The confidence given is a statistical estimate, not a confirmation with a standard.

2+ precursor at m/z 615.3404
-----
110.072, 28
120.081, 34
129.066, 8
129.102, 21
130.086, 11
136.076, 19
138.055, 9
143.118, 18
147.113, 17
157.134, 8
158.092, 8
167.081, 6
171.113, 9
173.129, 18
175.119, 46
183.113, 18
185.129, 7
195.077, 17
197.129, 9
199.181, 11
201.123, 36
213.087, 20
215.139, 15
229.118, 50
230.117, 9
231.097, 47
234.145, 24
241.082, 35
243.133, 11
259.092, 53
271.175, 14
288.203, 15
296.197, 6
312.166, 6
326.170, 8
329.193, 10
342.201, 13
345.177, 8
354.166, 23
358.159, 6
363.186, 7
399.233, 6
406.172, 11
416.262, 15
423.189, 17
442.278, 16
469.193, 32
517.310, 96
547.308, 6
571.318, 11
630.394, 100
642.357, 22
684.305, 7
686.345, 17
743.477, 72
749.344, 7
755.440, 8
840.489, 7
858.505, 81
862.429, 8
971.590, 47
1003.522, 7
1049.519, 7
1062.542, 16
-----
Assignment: EELDLLTQLR (99%)
Modified residues: none
Formula: C53H92N14O19
Calculated monoisotopic mass: 1228.6663 Da
Matched intensity: 62%
Bonds covered: 8 of 9
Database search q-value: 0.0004
Observed mass: 1228.666 Da
Peaks accounted for: 158.092 (y1-NH3) | 175.119 (y1) | 197.129 (int LT-H2O) | 201.123 (int LD-CO) | 215.139 (int LT) | 229.118 (int LD) | 231.097 (a2) | 241.082 (b2-H2O) | 243.133 (int EL) | 259.092 (b2) | 271.175 (y2-NH3) | 288.203 (y2) | 342.201 (int LDL) | 354.166 (b3-H2O) | 358.159 (int ELD) | 399.233 (y3-NH3) | 416.262 (y3) | 469.193 (b4-H2O) | 517.310 (y4) | 630.394 (y5) | 743.477 (y6) | 840.489 (y7-H2O) | 858.505 (y7) | 971.590 (y8)

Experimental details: The study covers Spodoptera frugiperda and Trichoplusia ni. Conditions of this sample: strain: Sf21; material: cells; extract: tryptic peptides, high pH reversed-phase prefractionated; method: MaxQuant Andromeda peak list, HCD FTMS. Cleavage enzyme: trypsin. Fragment peaks have been charge-reduced to 1+ wherever their charge could be determined.